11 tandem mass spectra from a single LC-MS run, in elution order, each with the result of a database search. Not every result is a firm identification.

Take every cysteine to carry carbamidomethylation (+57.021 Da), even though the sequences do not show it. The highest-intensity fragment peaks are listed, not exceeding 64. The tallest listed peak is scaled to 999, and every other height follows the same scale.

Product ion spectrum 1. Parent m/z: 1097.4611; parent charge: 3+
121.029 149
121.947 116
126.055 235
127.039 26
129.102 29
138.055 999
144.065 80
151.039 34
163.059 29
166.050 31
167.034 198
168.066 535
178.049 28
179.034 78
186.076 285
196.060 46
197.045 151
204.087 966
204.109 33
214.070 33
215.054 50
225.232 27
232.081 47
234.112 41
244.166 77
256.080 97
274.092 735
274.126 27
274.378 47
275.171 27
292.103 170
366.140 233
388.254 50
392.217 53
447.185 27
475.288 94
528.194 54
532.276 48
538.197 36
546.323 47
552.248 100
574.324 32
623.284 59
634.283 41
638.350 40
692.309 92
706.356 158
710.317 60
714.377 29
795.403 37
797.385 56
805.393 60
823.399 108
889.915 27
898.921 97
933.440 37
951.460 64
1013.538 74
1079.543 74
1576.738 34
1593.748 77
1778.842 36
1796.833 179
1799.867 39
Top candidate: no peptide assigned

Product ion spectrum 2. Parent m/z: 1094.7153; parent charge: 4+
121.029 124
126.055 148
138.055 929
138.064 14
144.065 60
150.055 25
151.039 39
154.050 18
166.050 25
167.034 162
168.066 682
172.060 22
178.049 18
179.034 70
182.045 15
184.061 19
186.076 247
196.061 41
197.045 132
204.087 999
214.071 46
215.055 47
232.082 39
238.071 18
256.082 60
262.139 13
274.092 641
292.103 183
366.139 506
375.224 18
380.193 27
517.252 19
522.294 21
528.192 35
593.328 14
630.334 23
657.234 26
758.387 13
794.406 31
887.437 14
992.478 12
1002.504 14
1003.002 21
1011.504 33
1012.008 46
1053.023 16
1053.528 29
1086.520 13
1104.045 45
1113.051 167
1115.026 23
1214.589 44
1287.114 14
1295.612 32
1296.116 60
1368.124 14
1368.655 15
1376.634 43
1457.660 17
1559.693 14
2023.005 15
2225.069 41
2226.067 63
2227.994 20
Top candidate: ELHHLQEQNVSNAFLDK plus an N-glycan near 2353 Da; its composition is open, taking the precursor as the M+1 isotope peak [0.90]
Explained peaks: [(138.06, "HexNAc fragment"), (144.07, "HexNAc fragment"), (168.07, "HexNAc-2H2O"), (186.08, "HexNAc-H2O"), (204.09, "HexNAc"), (262.14, "y2"), (366.14, "HexHexNAc"), (375.22, "y3"), (380.19, "b3"), (517.25, "b4"), (522.29, "y4"), (528.19, "Hex2HexNAc"), (593.33, "y5"), (630.33, "b5"), (758.39, "b6"), (794.41, "y7"), (887.44, "b7"), (1011.50, "Y0++"), (1012.01, "Y0++ isotope"), (1113.05, "Y1++"), (1214.59, "Y2++"), (1295.61, "Y3++"), (1296.12, "Y3++ isotope"), (1376.63, "Y4++"), (1457.66, "Y5++"), (2225.07, "Y1"), (2226.07, "Y1 isotope")]

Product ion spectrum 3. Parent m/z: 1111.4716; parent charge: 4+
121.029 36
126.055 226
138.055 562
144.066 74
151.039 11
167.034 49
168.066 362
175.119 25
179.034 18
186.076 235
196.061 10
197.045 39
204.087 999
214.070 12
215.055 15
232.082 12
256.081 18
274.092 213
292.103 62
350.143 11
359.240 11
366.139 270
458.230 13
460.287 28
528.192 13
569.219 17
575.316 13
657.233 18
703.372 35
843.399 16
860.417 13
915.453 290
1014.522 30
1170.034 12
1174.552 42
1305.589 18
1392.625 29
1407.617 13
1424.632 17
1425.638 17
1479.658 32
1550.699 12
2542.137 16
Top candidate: GLTFQQNASSMCVPDQDTAIR, glycosylated (about 2102 Da of glycan, composition uncertain), taking the precursor as the M+2 isotope peak [0.90]
Explained peaks: [(138.06, "HexNAc fragment"), (144.07, "HexNAc fragment"), (168.07, "HexNAc-2H2O"), (175.12, "y1"), (186.08, "HexNAc-H2O"), (204.09, "HexNAc"), (359.24, "y3"), (366.14, "HexHexNAc"), (458.23, "y8++"), (460.29, "y4"), (528.19, "Hex2HexNAc"), (575.32, "y5"), (703.37, "y6"), (843.40, "b8-NH3"), (915.45, "y8"), (1014.52, "y9"), (1170.03, "Y0++"), (1174.55, "y10"), (1305.59, "y11"), (1392.63, "y12"), (1424.63, "b13"), (1425.64, "b13 isotope"), (1479.66, "y13"), (1550.70, "y14"), (2542.14, "Y1")]

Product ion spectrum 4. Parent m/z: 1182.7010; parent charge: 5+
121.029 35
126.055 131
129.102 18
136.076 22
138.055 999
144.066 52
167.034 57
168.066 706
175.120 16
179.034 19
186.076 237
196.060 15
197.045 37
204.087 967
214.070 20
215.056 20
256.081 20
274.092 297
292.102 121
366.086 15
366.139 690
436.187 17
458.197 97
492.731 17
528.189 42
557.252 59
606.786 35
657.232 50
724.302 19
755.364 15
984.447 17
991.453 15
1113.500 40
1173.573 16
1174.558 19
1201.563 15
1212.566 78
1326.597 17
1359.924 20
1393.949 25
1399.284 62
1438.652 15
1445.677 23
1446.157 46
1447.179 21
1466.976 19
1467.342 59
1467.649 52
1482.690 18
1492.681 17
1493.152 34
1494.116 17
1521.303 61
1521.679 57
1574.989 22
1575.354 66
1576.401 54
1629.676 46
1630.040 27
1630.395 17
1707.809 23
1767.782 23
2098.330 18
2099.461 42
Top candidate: REGDHEFLEVPEAQEDVEATFPVHQPGNYSCSYR with an N-glycan of about 1915 Da, composition not settled, taking the precursor as the M+2 isotope peak [0.90]
Explained peaks: [(136.08, "immonium Y"), (138.06, "HexNAc fragment"), (144.07, "HexNAc fragment"), (168.07, "HexNAc-2H2O"), (175.12, "y1"), (186.08, "HexNAc-H2O"), (204.09, "HexNAc"), (366.14, "HexHexNAc"), (436.19, "b7++"), (458.20, "b4"), (492.73, "b8++"), (528.19, "Hex2HexNAc"), (557.25, "b9++"), (606.79, "b10++"), (724.30, "b6"), (755.36, "b13++"), (984.45, "b8"), (1113.50, "b9"), (1212.57, "b10"), (1399.28, "Y1+++"), (1438.65, "b12"), (1445.68, "b25++"), (1466.98, "Y2+++"), (1467.65, "y12"), (1492.68, "b13-NH3"), (1574.99, "Y4+++")]

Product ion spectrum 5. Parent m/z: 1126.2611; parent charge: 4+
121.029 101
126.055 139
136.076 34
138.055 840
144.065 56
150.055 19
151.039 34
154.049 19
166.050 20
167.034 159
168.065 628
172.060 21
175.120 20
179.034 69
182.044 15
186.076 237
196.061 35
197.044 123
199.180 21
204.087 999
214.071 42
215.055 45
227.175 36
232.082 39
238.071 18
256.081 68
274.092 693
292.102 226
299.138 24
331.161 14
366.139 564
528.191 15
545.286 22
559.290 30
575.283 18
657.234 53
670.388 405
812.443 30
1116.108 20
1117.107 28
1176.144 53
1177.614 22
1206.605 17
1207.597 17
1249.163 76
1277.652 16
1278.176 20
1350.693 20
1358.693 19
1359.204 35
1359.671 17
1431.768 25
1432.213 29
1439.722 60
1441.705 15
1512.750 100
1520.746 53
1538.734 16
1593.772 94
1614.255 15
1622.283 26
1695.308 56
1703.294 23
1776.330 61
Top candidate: no reliable match

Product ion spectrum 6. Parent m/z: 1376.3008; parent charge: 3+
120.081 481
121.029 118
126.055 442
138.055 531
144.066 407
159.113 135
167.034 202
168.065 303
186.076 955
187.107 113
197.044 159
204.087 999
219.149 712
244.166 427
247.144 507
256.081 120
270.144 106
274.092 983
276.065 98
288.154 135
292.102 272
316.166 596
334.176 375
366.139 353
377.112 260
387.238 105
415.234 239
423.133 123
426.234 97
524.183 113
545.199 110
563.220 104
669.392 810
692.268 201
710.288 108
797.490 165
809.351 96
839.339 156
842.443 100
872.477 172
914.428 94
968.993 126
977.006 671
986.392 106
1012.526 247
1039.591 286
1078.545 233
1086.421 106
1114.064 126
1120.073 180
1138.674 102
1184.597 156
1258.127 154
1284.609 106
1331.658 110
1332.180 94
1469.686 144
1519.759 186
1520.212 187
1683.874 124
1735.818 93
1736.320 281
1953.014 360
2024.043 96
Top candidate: FVSVTCDFFESQAPATGSENSAVNQKPTNLPK plus O-linked sugar of composition HexNAc1Hex1NeuAc1 (+656.228 Da), site not determined [0.90]
Explained peaks: [(120.08, "immonium F"), (138.06, "HexNAc fragment"), (144.07, "HexNAc fragment"), (159.11, "internal-VS-CO"), (168.07, "HexNAc-2H2O"), (186.08, "HexNAc-H2O"), (187.11, "internal-VS"), (204.09, "HexNAc"), (219.15, "a2"), (244.17, "y2"), (247.14, "b2"), (270.14, "internal-PAT"), (274.09, "NeuAc-H2O"), (276.07, "internal-CD"), (288.15, "internal-SVT"), (292.10, "NeuAc"), (316.17, "b3-H2O"), (334.18, "b3"), (366.14, "HexHexNAc"), (377.11, "internal-TCD"), (415.23, "b4-H2O"), (423.13, "internal-CDF"), (426.23, "internal-PTNL"), (524.18, "internal-TCDF"), (669.39, "y6"), (797.49, "y7"), (809.35, "b7"), (842.44, "y16++"), (977.01, "y19++"), (1012.53, "y20++"), (1039.59, "y9"), (1120.07, "y22++"), (1184.60, "y23++"), (1258.13, "y24++"), (1331.66, "y25++"), (1683.87, "y16"), (1735.82, "Y0++"), (1736.32, "Y0++ isotope"), (1953.01, "y19"), (2024.04, "y20")]

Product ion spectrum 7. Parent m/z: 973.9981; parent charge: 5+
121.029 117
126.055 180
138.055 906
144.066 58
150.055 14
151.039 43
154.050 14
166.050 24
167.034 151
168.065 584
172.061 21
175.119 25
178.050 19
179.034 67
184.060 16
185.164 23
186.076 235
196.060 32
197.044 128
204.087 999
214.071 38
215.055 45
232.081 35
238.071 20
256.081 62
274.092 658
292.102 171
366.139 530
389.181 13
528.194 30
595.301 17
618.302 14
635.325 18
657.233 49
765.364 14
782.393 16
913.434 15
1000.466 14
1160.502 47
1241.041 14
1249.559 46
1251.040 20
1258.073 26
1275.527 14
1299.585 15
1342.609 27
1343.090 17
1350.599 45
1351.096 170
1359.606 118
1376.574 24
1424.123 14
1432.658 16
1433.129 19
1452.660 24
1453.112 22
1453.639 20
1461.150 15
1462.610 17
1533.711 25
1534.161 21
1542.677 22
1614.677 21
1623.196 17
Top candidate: QQQHLFGSNVTDCSGNFCLFR carrying about 2351 Da of N-glycan of unsettled composition [0.90]
Explained peaks: [(138.06, "HexNAc fragment"), (144.07, "HexNAc fragment"), (168.07, "HexNAc-2H2O"), (175.12, "y1"), (186.08, "HexNAc-H2O"), (204.09, "HexNAc"), (366.14, "HexHexNAc"), (528.19, "Hex2HexNAc"), (595.30, "y4"), (618.30, "b5-NH3"), (635.33, "b5"), (765.36, "b6-NH3"), (782.39, "b6"), (913.43, "y7"), (1000.47, "y8"), (1160.50, "y9"), (1258.07, "Y0++"), (1275.53, "y10"), (1359.61, "Y1++"), (1376.57, "y11"), (1461.15, "Y2++"), (1623.20, "Y4++")]

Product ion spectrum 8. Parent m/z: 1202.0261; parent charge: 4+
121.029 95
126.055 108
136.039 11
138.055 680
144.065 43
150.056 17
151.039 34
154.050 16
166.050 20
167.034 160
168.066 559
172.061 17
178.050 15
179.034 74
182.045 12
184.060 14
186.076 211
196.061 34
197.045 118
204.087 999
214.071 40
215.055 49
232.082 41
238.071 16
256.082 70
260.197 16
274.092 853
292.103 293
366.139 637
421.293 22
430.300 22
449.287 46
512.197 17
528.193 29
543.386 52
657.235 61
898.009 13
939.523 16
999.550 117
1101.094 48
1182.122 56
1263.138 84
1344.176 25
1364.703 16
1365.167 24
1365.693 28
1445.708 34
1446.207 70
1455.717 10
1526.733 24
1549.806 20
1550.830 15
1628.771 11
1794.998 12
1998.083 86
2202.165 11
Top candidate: VVLHPNYSQVDIGLIK with an N-glycan of about 3010 Da, composition not settled [0.90]
Explained peaks: [(138.06, "HexNAc fragment"), (144.07, "HexNAc fragment"), (168.07, "HexNAc-2H2O"), (186.08, "HexNAc-H2O"), (204.09, "HexNAc"), (260.20, "y2"), (366.14, "HexHexNAc"), (421.29, "a4"), (430.30, "y4"), (449.29, "b4"), (512.20, "HexHexNAcFuc"), (528.19, "Hex2HexNAc"), (543.39, "y5"), (898.01, "Y0++"), (999.55, "Y1++"), (1101.09, "Y2++"), (1182.12, "Y3++"), (1263.14, "Y4++"), (1344.18, "Y5++"), (1795.00, "Y0"), (1998.08, "Y1")]

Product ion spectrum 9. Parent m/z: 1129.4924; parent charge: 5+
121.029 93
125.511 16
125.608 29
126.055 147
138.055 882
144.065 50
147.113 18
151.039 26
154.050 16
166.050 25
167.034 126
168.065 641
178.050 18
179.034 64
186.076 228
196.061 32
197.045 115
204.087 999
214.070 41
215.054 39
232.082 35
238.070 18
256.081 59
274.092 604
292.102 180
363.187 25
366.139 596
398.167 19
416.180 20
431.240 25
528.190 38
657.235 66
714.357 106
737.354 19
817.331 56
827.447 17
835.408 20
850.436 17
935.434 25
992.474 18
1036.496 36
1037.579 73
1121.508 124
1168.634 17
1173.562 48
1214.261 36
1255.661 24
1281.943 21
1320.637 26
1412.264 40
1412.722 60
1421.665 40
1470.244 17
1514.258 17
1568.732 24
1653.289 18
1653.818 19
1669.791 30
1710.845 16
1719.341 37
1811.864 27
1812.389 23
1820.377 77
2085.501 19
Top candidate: unassigned

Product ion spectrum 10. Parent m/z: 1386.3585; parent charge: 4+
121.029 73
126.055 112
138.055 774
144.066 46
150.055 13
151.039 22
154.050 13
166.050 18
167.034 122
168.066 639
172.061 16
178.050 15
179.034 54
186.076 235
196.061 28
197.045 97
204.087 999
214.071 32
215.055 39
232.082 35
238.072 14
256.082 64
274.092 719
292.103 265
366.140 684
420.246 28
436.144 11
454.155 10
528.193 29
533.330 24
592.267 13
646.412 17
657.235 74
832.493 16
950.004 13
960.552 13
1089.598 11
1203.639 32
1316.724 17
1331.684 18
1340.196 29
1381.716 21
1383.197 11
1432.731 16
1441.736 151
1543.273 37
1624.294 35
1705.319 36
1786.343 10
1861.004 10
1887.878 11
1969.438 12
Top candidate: MVSHHN(+2861.00)LTTGATLINEQWLLTTAK as its M+2 isotope [0.90]
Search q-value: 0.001
Explained peaks: [(138.06, "HexNAc fragment"), (144.07, "HexNAc fragment"), (168.07, "HexNAc-2H2O"), (186.08, "HexNAc-H2O"), (204.09, "HexNAc"), (274.09, "NeuAc-H2O"), (292.10, "NeuAc"), (366.14, "HexHexNAc"), (420.25, "y4"), (528.19, "Hex2HexNAc"), (533.33, "y5"), (592.27, "b5"), (646.41, "y6"), (657.24, "HexHexNAcNeuAc"), (832.49, "y7"), (960.55, "y8"), (1089.60, "y9"), (1203.64, "y10"), (1316.72, "y11"), (1340.20, "Y0++"), (1441.74, "Y1++"), (1543.27, "Y2++"), (1624.29, "Y3++"), (1705.32, "Y4++"), (1861.00, "y17")]

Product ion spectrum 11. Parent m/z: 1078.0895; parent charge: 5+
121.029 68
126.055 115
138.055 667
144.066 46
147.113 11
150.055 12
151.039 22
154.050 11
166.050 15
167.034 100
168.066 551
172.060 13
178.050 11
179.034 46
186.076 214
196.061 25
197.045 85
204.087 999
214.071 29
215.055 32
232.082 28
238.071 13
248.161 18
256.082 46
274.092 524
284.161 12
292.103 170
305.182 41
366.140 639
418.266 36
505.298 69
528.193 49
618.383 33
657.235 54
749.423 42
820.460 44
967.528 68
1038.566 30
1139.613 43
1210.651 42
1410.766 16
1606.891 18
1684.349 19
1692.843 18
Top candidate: unknown

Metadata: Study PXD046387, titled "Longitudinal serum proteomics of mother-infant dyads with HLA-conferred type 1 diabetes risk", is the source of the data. Sampled organism(s): Homo sapiens. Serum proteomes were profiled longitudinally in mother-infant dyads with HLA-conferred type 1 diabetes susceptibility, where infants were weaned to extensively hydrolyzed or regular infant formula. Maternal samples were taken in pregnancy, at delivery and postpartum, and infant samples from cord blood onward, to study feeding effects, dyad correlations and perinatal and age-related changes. Recorded for this sample: material: serum; clinical group: HLA-conferred type 1 diabetes risk; time: time of delivery. The enzyme used for digestion was trypsin. Measured on Q Exactive HF (HCD).